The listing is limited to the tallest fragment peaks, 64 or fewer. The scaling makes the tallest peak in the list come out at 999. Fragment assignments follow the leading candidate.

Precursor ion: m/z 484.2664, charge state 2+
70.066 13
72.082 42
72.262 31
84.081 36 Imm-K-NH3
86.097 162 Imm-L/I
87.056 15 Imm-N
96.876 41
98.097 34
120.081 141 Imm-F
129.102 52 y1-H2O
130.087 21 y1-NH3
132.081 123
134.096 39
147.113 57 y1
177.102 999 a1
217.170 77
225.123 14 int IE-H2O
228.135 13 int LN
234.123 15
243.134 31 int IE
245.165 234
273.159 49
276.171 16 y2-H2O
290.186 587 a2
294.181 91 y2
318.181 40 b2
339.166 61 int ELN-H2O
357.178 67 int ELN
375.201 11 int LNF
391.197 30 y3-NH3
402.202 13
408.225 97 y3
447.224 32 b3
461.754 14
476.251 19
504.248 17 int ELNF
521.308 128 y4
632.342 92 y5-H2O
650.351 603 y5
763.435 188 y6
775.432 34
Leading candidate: (cam)-FIELNFK
Estimated probability: 85%
Other contenders: another sequence or form, 15%
Modifications: carbamidomethylation on the N-terminus; Calculated mass: 966.5175 Da; Mass error: +0.8 ppm; Explained intensity: 82%; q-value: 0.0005

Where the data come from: Proteins extracted in 2% SDC with sonication, reduced, alkylated and digested twice with trypsin, desalted on C18 tips; label-free reverse-phase nanoLC (180 min gradient) on a Q Exactive Plus, positive mode, top-10 HCD. The sample: organism: Synechococcus; treatment: cyanophage infection. Digestion protease: trypsin. Ion dissociation was performed by HCD.